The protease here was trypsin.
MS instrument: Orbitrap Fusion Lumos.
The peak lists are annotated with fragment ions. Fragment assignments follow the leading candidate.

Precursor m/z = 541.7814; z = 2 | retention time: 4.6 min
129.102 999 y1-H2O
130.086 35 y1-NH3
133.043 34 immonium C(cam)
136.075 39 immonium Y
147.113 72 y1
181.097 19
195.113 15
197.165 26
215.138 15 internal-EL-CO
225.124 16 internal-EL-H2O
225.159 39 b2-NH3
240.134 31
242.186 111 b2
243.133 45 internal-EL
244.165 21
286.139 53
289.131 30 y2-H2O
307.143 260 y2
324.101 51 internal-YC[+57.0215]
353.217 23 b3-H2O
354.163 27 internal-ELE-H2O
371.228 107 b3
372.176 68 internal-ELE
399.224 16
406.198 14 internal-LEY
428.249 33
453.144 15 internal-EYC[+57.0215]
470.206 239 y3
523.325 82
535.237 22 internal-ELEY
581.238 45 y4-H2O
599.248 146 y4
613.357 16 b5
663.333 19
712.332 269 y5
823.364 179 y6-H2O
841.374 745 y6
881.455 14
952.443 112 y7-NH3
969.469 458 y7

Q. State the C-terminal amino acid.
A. K (lysine).

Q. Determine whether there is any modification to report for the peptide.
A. Yes, report carbamidomethylation on C7.

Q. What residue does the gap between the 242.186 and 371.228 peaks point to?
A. The residue mass of glutamate (E) is 129.043, which matches the gap of 129.042.

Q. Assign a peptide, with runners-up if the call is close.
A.
#1 LKELEYC[+57.0215]K | 0.99

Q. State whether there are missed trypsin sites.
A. The count is 1, after K2.

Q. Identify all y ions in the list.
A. y1, y2, y3, y4, y5, y6 and y7.

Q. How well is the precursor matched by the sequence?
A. By calculation the m/z is 541.7812, which means an error of +0.4 ppm.